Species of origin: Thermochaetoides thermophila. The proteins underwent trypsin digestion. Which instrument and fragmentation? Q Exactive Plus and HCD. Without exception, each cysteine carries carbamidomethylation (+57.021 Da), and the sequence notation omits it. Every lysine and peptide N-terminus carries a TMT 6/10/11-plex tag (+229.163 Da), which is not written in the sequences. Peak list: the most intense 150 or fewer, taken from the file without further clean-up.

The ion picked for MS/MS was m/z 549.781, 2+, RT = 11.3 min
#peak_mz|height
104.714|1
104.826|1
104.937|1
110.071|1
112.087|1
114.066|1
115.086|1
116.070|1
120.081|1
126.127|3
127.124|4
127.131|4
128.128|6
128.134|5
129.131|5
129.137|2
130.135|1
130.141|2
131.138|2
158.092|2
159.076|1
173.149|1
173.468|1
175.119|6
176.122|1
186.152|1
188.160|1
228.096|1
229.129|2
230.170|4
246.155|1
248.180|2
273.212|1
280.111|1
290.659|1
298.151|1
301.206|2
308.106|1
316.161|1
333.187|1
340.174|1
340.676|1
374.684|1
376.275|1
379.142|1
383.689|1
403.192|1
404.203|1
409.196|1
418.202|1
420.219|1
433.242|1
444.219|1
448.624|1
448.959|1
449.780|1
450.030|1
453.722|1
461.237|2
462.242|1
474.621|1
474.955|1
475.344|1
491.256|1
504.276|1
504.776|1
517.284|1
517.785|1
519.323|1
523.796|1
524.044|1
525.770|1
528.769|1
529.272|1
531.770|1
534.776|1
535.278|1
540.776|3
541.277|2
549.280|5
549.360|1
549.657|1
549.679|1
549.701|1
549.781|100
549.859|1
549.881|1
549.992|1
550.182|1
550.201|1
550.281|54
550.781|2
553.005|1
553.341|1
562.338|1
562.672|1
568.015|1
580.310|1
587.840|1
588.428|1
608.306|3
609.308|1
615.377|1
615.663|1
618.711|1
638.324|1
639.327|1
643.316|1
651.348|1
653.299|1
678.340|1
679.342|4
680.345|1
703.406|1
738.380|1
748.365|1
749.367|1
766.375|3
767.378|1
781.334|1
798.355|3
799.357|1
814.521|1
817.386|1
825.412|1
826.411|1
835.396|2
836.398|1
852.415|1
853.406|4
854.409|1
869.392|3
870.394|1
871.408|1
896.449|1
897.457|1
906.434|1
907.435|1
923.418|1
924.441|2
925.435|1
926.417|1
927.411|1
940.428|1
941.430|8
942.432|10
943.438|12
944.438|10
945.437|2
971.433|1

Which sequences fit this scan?
ACFASSAR - confident

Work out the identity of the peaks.
precursor²⁺: 549.781
y1: 175.119
reporter ion: 128.128
reporter ion: 129.131
reporter ion: 128.134
reporter ion: 127.124
cleaved tag: 230.170
b4: 679.342
reporter ion: 127.131
b6: 853.406
y7: 798.355
b5: 766.375
b3: 608.306
reporter ion: 126.127
precursor-H2O²⁺: 540.776
reporter ion: 129.137
b6-H2O: 835.396
b2: 461.237
b1: 301.206
b7: 924.441
reporter ion: 130.141
reporter ion: 131.138
y2-NH3: 229.129
y1-NH3: 158.092
precursor-H2O²⁺ isotope: 541.277
y6: 638.324
a1: 273.212
b6 isotope: 854.409
y7 isotope: 799.357
b4 isotope: 680.345
b5-H2O: 748.365
b5 isotope: 767.378
a3: 580.310
y5: 491.256
b7-H2O: 906.434
a7: 896.449
a6: 825.412
b3 isotope: 609.308
Imm-F: 120.081
y3-NH3: 316.161
b6-H2O isotope: 836.398
Imm-R-NH3: 112.087
a4: 651.348
y2: 246.155
y4: 420.219
a5: 738.380
a2: 433.242
int AS: 159.076
y4-NH3: 403.192
b7-H2O isotope: 907.435
b2 isotope: 462.242
y3: 333.187
a7 isotope: 897.457
b5-H2O isotope: 749.367
a6 isotope: 826.411
reporter ion: 130.135
y1 isotope: 176.122
int CFA: 379.142
y6 isotope: 639.327
int CF-CO: 280.111
int CF: 308.106
y7-NH3: 781.334

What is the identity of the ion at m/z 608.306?
Identity of m/z 608.306: b3 - the first 3 residues (ACF), charge 1+.

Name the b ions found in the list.
b1, b2, b3, b4, b5, b6 and b7.

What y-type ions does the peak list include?
y1, y2, y3, y4, y5, y6 and y7.

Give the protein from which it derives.
Small ribosomal subunit protein uS4m (CTHT_0032490, G0S573, Chaetomium thermophilum), residues 139 to 146.